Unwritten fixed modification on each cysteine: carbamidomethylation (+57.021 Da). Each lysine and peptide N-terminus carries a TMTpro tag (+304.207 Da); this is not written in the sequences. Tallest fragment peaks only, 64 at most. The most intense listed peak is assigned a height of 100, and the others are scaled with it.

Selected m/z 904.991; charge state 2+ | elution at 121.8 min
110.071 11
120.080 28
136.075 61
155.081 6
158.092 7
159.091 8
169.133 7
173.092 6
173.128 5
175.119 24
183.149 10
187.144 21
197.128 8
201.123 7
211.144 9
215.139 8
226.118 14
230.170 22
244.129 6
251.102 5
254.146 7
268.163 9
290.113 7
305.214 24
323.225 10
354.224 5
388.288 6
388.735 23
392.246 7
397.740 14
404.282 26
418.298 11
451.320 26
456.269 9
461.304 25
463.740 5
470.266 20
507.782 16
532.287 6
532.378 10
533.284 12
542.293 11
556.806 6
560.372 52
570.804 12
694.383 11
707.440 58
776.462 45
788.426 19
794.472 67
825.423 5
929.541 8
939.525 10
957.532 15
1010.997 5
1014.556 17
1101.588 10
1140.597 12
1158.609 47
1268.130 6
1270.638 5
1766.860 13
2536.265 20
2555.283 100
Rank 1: VGVFSYGSGLAATLY, probability 0.99
Monoisotopic mass: 1807.9681 Da | Matched intensity: 53% | Backbone bonds with an ion: 9 of 14 | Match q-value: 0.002 | Source protein: Hydroxymethylglutaryl-CoA synthase, cytoplasmic (Hmgcs1, Q8JZK9) | Location: 370-384 | Specificity: one end was not made by the enzyme | Stretches of unproven order: L10-Y15
Fragment assignments:
* 794.472 = b5
* 136.075 = Y immonium
* 707.440 = b4
* 560.372 = b3
* 1158.609 = b9
* 776.462 = b5-H2O
* 120.080 = F immonium
* 404.282 = b1
* 461.304 = b2
* 305.214 = tag ion
* 187.144 = internal-TL-CO
* 1014.556 = b7
* 957.532 = b6
* 226.118 = internal-AAT-H2O
* 1140.597 = b9-H2O
* 1101.588 = b8
* 532.378 = a3
* 939.525 = b6-H2O
* 215.139 = internal-TL
* 197.128 = internal-TL-H2O
* 929.541 = a6
* 244.129 = internal-AAT
* 155.081 = internal-AT-H2O
* 173.092 = internal-AT
* 251.102 = internal-SY

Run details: Species sampled: Mus musculus. The protease used was trypsin. MS instrument: Orbitrap Fusion Lumos.